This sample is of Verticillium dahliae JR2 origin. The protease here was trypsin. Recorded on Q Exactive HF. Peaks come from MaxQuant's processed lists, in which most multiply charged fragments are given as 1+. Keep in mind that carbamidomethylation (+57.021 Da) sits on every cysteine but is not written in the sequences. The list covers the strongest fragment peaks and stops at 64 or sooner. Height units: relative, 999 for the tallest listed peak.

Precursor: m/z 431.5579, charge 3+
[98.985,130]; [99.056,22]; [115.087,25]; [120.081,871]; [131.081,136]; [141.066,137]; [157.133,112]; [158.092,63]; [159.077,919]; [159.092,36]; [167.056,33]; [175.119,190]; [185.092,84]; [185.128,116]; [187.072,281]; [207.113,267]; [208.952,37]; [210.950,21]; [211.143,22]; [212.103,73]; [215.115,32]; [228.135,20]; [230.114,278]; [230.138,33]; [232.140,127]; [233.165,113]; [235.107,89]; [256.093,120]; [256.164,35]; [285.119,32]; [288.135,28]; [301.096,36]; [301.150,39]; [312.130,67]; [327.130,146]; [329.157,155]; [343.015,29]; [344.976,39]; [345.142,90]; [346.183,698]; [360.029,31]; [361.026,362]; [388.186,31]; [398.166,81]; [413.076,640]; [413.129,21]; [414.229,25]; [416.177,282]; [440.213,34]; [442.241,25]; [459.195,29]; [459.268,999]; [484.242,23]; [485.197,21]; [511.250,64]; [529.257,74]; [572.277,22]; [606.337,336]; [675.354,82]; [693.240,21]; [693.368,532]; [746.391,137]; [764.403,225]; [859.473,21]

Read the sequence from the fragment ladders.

Precursor (3+) at m/z 431.5579: neutral mass 1291.652 Da.

y series, reading in from the C-terminus, initial value water plus a proton (19.018):
y1 175.119: +156.101 = R
y2 232.140: +57.021 = G
y3 346.183: +114.043 = N
y4 459.268: +113.085 = L/I
y5 606.337: +147.069 = F
y6 693.368: +87.031 = S
y7 764.403: +71.035 = A
Mass difference, last y ion to MH+: 528.26 = an unresolved gap

b-ion series, N-terminus onward, starting at 1.007 (a proton):
b 187.072: +186.065 = a mass that would fit W, or A + D, or E + G
b 345.142: +158.070 = a mass that would fit A + S, or G + T
b 416.177: +71.035 = A
b 529.257: +113.080 = L/I

Putting the steps together: (186.065 Da)(158.070 Da)ALASFLNGR. This is not a full sequence. L is written for L/I.

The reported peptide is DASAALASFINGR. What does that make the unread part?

186.065: DA, 186.064 by calculation
158.070: SA, 158.069 by calculation
Calculated mass 1291.652 Da; observed 1291.652 Da.

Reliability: near certain
Explained peaks:
y4: 459.268
a2: 159.077
immonium F: 120.081
y3: 346.183
y6: 693.368
y5: 606.337
b5: 416.177
b2: 187.072
internal-ASA: 230.114
internal-SF-CO: 207.113
y7: 764.403
y1: 175.119
y3-NH3: 329.157
b4-H2O: 327.130
y7-H2O: 746.391
y2: 232.140
b3-H2O: 256.093
internal-AL: 185.128
internal-AL-CO: 157.133
b4: 345.142
internal-SF: 235.107
y6-H2O: 675.354
b5-H2O: 398.166
b6: 529.257
internal-ASA-H2O: 212.103
b6-H2O: 511.250
y1-NH3: 158.092
internal-ASAA: 301.150
internal-AAL: 256.164
y4²⁺: 230.138
y2-NH3: 215.115
a5: 388.186
y4-NH3: 442.241
y8-H2O: 859.473
internal-IN: 228.135